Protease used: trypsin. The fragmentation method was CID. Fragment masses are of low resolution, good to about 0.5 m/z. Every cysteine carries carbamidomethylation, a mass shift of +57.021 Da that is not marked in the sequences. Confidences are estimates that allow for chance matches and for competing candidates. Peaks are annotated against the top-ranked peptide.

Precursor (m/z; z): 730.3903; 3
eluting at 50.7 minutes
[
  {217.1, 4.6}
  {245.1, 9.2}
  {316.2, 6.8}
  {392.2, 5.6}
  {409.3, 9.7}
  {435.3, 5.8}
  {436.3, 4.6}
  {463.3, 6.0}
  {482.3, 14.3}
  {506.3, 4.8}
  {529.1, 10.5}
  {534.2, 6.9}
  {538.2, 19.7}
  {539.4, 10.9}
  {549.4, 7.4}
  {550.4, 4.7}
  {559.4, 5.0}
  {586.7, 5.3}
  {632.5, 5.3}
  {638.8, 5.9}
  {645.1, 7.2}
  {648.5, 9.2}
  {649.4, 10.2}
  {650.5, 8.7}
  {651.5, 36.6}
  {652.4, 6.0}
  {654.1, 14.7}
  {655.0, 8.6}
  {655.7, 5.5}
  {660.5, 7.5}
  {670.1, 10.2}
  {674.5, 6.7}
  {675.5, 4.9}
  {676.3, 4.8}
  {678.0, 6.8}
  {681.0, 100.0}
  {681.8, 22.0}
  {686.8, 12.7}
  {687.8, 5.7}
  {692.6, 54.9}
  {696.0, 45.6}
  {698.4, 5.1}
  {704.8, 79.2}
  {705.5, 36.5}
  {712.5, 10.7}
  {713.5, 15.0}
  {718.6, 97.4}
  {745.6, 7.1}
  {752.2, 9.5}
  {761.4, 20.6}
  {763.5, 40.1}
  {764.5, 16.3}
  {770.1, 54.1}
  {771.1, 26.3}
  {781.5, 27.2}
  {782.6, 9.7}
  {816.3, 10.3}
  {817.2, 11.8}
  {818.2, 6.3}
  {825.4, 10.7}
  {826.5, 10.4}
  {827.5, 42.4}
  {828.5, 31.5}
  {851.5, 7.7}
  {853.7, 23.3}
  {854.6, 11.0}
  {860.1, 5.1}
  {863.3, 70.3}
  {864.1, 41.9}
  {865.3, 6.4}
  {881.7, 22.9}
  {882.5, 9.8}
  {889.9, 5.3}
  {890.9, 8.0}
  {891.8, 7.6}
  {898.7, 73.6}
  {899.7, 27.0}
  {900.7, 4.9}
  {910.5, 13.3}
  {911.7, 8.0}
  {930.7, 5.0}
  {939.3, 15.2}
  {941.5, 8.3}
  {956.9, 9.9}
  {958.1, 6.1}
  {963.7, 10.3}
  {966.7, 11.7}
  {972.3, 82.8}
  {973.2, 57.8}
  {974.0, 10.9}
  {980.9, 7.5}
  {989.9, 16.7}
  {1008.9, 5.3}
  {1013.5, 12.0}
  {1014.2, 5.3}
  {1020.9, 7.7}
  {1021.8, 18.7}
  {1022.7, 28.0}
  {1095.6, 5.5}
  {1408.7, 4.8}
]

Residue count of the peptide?
19 residues.

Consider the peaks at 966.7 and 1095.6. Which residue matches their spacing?
Observed difference: 128.9. Matching residue: glutamate (E). Residue mass: 129.0.

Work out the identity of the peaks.
409.3 [y(3) +YVK], 538.2 [y(4) +E], 651.5 [y(5) +L], 851.5 [y(7) +SI], 966.7 [y(8) +D], 1095.6 [y(9) +E], 1408.7 [y(12) +PTD], 704.8 [y(12)^2], 781.5 [b(7)], 670.1 [b(12)^2], 713.5 [b(13)^2 +S], 770.1 [b(14)^2 +I], 890.9 [b(16)^2 +LE], 972.3 [b(17)^2 +Y], 392.2 [y(3)-NH3], 549.4 [b(5)-H2O], 763.5 [b(7)-H2O], 963.7 [b(17)-H2O^2], 1021.8 [b(18)^2 or y(18)-H2O^2], 652.4 [y(5) isotope], 782.6 [b(7) isotope]

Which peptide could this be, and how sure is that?
EIKPVTLPTDEDSILEYVK
Certainty: secure